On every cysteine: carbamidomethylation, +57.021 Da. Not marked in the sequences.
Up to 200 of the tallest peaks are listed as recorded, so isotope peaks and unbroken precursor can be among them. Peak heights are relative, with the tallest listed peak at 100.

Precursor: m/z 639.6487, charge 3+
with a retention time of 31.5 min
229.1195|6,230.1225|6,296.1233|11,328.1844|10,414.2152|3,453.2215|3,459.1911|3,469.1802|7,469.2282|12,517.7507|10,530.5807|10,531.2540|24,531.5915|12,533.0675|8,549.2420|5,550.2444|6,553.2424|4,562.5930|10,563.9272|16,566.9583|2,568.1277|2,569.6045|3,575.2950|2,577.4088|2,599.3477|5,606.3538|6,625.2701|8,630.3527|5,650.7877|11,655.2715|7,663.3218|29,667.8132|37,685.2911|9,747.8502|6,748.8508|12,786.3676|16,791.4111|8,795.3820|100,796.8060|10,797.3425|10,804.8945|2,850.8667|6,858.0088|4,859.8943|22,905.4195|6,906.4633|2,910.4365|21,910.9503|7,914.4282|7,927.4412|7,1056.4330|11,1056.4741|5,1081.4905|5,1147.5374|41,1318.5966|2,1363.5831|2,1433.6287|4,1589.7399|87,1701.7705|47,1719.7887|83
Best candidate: VVEPSAWNENKPNNYR (90%)
Mass error: +3.4 ppm; Matched intensity: 48%; Cleavages seen: 6 of 15; From protein: Murein L,D-transpeptidase YcbB/YkuD (SAMN05444388_101138, A0A1M5FW66); Precursor neutral mass: 1915.924 Da
Peak identities:
663.3218 y5
791.4111 y6
517.7507 y8^2
667.8132 y10^2
1589.7399 y13
795.3820 y13^2
530.5807 y13^3
859.8943 y14^2
328.1844 b3
549.2420 y4-NH3
786.3676 y13-H2O^2
1701.7705 y14-NH3
229.1195 int VE
685.2911 int PSAWNE

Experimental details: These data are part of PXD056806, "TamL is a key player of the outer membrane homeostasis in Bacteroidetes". The sample was prepared from Flavobacterium johnsoniae. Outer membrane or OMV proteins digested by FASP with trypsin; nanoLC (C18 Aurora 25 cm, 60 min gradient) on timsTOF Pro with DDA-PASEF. Sample details: medium: CYE medium. Protease for the digest: trypsin. The instrument used was timsTOF Pro.